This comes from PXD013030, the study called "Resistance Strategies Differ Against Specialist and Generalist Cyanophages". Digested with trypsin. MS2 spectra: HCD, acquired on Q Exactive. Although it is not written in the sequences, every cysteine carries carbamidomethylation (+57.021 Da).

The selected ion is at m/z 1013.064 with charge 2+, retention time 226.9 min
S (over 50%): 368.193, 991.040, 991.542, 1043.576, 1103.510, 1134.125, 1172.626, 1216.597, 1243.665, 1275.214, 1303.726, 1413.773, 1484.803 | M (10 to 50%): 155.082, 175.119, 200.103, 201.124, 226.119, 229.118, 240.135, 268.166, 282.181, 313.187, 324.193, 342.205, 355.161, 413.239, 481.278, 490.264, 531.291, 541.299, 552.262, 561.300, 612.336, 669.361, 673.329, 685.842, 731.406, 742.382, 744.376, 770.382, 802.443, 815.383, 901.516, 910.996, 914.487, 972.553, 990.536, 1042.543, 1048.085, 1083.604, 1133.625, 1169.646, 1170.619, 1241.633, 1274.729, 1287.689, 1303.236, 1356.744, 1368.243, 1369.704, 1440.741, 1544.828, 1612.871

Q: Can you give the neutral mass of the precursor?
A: The value is 2024.113 Da, the product of (m/z − 1.00728) and 2.

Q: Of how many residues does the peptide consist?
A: 21 amino acid residues.

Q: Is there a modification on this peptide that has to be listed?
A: None to report.

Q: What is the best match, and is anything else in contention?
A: EVLAQAGLAEAAVAGLASIDR [probable, 90%]

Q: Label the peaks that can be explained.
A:
1243.665  y13
1413.773  y15
1172.626  y12
1043.576  y11
1484.803  y16
802.443  y8
175.119  y1
731.406  y7
972.553  y10
201.124  a2
229.118  b2
901.516  y9
561.300  y5
324.193  b3-H2O
313.187  LAQ internal
490.264  y4
612.336  b6
1612.871  y17
342.205  b3
541.299  b5
1356.744  y14
413.239  b4
669.361  b7